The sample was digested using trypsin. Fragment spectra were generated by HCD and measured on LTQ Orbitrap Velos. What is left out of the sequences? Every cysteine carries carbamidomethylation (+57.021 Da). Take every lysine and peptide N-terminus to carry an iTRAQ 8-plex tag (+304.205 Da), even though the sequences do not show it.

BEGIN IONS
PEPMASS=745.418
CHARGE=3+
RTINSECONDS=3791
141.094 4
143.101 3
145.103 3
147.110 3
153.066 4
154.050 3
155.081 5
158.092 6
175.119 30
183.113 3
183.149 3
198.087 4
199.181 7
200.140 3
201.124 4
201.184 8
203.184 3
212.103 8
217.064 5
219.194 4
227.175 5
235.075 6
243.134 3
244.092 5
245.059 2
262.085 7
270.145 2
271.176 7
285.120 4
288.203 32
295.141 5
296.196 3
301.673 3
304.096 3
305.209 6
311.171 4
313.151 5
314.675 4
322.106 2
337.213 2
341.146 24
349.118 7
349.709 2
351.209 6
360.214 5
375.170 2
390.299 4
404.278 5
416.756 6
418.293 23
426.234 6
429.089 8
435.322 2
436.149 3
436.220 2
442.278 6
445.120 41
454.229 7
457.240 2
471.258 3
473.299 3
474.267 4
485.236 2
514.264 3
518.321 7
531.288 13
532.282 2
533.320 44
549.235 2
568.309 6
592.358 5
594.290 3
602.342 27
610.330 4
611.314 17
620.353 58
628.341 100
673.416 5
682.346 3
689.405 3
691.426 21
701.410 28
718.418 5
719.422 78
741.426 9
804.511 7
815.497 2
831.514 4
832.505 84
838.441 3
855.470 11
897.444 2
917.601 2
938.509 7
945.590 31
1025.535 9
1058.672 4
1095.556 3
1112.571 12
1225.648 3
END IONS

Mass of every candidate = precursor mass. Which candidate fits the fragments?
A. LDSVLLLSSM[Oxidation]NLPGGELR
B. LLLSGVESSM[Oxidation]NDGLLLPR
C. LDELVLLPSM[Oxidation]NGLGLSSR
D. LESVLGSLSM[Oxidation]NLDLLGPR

Answer: A (LDSVLLLSSM[Oxidation]NLPGGELR).

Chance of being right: 0.99
Ions assigned: 175.119: y1+; 288.203: y2+; 474.267: y4+; 531.288: y5+; 628.341: y6+; 314.675: y6++; 741.426: y7+; 855.470: y8+; 418.293: b1+; 533.320: b2+; 620.353: b3+; 719.422: b4+; 832.505: b5+; 945.590: b6+; 1058.672: b7+; 158.092: y1-NH3+; 271.176: y2-NH3+; 457.240: y4-NH3+; 514.264: y5-NH3+; 610.330: y6-H2O+; 611.314: y6-NH3+; 838.441: y8-NH3+; 938.509: y9-CH4SO+; 1025.535: y10-CH4SO+; 1112.571: y11-CH4SO+; 1225.648: y12-CH4SO+; 602.342: b3-H2O+; 701.410: b4-H2O+; 390.299: a1+; 592.358: a3+; 691.426: a4+; 804.511: a5+; 917.601: a6+; 155.081: PG internal; 183.113: LS-H2O internal; 199.181: LL-CO internal; 201.124: LS internal; 212.103: PGG internal; 217.064: SM[Oxidation]-H2O internal; 227.175: LL internal; 235.075: SM[Oxidation] internal; 243.134: EL internal; 244.092: GGE internal; 262.085: M[Oxidation]N internal; 304.096: SSM[Oxidation]-H2O internal; 322.106: SSM[Oxidation] internal; 341.146: PGGE internal; 349.118: SM[Oxidation]N internal; 375.170: M[Oxidation]NL internal; 436.149: SSM[Oxidation]N internal; 454.229: PGGEL internal; 305.209: whole tag; 532.282: y5+ isotope